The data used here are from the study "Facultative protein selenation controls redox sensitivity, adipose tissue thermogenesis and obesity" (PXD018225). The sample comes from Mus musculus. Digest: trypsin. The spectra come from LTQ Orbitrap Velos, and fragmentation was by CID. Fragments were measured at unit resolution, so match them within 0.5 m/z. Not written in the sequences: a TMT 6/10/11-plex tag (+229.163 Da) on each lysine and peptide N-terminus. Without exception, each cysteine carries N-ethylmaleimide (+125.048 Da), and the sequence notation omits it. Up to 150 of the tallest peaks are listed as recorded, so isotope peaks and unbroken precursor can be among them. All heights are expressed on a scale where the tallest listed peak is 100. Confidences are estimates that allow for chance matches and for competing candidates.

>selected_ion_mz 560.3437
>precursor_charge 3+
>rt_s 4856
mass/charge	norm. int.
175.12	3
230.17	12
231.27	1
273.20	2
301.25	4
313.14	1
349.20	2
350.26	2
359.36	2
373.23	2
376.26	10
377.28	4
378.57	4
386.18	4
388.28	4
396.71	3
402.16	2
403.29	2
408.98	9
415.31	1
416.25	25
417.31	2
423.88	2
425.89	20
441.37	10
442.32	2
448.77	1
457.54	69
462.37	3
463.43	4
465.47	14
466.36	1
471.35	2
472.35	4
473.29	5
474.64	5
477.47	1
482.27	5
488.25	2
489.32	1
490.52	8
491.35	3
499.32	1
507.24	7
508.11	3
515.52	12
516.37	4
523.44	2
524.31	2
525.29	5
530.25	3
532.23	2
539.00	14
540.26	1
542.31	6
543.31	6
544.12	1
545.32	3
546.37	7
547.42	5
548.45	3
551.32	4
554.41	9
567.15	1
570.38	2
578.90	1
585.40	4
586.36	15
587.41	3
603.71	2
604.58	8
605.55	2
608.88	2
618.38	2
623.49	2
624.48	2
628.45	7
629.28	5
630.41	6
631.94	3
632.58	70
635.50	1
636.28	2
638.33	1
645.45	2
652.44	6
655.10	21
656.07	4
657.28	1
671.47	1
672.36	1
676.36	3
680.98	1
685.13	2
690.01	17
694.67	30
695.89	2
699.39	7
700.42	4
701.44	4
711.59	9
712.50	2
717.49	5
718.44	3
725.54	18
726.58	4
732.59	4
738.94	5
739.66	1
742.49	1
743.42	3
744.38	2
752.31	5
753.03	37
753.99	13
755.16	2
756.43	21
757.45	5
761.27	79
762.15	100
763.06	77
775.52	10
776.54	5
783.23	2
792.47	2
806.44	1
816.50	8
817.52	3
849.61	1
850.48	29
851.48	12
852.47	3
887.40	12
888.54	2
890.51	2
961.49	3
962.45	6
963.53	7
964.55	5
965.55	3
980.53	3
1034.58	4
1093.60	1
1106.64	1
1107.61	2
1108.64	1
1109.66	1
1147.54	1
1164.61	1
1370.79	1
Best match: ADGLLGMFLKR
Assignment confidence: firm
Alternatives: n/a
Chemical formula: C71[13C]8H133N17[15N]2O18S | Precursor error: +5.2 ppm | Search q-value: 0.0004 | Protein match: Isoform 2 of ER membrane protein complex subunit 1 (Emc1, Q8C7X2-2) | Location: 478-488 | Taxon: Mus musculus
Peak assignments:
* 175.12 = y(1)
* 301.25 = b(1)
* 388.28 = a(2)
* 416.25 = b(2)
* 417.31 = b(2) 13C
* 462.37 = y(5)²⁺
* 473.29 = b(3)
* 532.23 = y(2)
* 554.41 = precursor-H2O³⁺
* 586.36 = b(4)
* 587.41 = b(4) 13C
* 632.58 = y(9)²⁺
* 690.01 = y(10)²⁺
* 699.39 = b(5)
* 700.42 = b(5) 13C
* 753.03 = b(10)²⁺
* 756.43 = b(6)
* 757.45 = b(6) 13C
* 775.52 = y(4)-NH3
* 776.54 = y(4)-NH3 13C
* 792.47 = y(4)
* 887.40 = b(7)
* 888.54 = b(7) 13C
* 980.53 = y(6)
* 1034.58 = b(8)